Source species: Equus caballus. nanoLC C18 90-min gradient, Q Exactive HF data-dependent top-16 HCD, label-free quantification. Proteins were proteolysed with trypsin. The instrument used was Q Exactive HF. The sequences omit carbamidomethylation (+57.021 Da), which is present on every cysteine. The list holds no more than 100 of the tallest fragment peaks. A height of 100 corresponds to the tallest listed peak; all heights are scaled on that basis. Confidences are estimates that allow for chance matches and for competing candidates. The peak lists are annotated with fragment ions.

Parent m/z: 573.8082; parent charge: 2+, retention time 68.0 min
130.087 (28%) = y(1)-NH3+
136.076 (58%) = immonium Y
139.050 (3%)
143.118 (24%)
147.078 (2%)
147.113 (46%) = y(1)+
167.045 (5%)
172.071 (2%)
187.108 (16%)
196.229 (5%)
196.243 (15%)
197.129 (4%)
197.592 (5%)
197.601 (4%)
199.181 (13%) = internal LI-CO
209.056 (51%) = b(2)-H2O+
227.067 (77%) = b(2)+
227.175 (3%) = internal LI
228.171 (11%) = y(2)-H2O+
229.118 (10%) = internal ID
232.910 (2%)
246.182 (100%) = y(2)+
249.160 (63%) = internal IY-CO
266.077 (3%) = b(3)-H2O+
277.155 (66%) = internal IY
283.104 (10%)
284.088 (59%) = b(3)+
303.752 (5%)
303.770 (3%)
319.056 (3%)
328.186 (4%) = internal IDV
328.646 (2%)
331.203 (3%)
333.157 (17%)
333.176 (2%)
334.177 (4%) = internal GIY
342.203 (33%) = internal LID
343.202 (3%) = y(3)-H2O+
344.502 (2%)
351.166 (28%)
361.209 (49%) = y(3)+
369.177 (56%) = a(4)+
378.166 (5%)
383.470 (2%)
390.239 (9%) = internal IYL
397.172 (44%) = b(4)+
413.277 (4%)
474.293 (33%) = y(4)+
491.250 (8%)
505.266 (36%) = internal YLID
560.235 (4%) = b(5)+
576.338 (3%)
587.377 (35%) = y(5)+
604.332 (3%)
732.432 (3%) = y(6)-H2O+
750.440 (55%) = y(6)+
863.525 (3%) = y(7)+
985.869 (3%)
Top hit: EN[Ammonia-loss]GIYLIDVK
Confidence in the match: 75%
Other possibilities: none